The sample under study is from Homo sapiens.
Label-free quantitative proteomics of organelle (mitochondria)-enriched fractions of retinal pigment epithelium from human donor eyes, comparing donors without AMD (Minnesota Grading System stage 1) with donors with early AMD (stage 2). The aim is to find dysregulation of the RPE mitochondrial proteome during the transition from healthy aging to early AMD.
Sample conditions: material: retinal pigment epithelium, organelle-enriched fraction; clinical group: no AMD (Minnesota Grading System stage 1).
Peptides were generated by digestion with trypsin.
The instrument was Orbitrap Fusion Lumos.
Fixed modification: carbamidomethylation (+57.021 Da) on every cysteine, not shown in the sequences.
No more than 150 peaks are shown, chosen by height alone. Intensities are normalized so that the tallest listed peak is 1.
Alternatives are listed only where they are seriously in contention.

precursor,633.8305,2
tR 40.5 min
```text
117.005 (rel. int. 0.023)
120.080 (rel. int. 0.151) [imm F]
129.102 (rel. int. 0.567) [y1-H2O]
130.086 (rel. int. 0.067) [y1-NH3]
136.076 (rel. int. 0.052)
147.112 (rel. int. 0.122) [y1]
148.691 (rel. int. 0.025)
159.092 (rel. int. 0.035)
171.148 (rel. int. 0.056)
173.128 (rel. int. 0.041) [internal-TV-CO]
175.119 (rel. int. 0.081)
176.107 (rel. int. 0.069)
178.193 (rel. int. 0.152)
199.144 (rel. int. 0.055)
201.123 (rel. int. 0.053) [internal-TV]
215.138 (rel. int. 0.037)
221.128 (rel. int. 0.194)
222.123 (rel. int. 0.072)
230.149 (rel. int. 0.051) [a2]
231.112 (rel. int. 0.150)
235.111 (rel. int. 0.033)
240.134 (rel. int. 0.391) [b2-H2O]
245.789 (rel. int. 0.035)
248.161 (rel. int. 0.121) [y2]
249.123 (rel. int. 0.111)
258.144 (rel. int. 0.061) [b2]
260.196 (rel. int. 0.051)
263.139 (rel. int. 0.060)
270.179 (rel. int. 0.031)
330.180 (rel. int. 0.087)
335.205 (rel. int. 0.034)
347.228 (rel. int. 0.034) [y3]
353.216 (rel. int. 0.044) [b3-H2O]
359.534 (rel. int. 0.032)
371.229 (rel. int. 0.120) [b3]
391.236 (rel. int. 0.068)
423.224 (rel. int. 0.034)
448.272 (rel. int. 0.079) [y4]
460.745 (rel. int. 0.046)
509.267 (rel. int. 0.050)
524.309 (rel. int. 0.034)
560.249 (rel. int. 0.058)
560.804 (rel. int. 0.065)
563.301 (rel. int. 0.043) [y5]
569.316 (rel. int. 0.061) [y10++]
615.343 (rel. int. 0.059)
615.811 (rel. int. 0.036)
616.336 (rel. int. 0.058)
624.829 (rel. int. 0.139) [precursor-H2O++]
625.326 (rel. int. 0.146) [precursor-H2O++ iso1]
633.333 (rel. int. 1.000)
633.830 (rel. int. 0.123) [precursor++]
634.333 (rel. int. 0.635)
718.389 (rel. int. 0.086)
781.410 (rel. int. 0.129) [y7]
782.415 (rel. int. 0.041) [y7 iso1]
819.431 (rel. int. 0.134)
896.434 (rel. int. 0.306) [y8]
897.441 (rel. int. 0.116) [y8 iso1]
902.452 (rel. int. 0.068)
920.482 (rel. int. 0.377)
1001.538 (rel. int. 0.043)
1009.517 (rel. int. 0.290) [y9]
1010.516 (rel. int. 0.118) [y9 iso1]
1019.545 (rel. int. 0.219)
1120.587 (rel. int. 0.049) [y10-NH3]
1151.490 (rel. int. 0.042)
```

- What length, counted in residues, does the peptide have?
  11 residues.

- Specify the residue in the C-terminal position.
  Lysine, K.

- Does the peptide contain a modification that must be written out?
  No.

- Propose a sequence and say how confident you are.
  1) EKIDFADTVTK, near certain

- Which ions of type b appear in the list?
  b2 and b3.

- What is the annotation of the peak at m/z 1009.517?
  m/z 1009.517 corresponds to y9, i.e. the last 9 residues (IDFADTVTK), charge 1+.

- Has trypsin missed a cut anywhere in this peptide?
  Number missed: 1, directly after K2.

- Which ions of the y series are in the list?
  y1, y2, y3, y4, y5, y7, y8, y9 and y10.